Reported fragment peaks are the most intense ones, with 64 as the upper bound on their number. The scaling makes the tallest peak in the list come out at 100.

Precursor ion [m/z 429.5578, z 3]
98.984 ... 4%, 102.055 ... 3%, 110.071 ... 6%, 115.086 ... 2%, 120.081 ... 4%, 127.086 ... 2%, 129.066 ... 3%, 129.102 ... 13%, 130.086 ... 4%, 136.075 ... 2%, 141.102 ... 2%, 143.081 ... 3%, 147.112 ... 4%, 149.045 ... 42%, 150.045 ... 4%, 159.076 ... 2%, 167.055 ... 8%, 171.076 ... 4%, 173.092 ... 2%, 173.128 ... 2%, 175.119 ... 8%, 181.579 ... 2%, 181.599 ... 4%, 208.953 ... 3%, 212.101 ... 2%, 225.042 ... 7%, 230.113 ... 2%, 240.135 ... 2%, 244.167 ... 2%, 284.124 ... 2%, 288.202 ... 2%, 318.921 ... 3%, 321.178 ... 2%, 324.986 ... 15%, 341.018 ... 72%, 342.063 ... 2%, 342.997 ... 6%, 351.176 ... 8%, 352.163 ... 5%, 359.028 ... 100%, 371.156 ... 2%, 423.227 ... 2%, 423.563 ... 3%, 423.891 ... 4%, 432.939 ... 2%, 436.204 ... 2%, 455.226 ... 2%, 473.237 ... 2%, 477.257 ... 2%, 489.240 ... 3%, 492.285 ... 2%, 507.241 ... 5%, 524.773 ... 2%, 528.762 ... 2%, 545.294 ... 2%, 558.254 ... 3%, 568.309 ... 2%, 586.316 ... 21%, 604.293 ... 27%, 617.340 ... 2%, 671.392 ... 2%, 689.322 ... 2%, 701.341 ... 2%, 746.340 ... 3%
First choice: KEGITGPPADSSK
Estimated confidence: almost certain, 99%
Mods: none; Molecular formula: C54H91N15O21; Theoretical neutral mass: 1285.6514 Da; Precursor mass error: +0.1 ppm; Cleavages seen: 6 of 12; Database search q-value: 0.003; Source protein: Calpastatin (CAST, P20810); Residues: 212-224
Assigned peaks:
y6 604.293
b6 586.316
y1-H2O 129.102
y7^2 351.176
y5 507.241
y1 147.112
y1-NH3 130.086
imm E 102.055
y3 321.178
y4 436.204
b2-H2O 240.135
b6-H2O 568.309
y7 701.341

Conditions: The biological material was derived from Homo sapiens. Sample conditions: material: sural nerve tissue, fresh frozen; extract: RIPA buffer then 8 M urea, Bullet Blender; dose: 4700 µg tissue. Proteins were digested with trypsin. Acquired on Orbitrap Eclipse with HCD.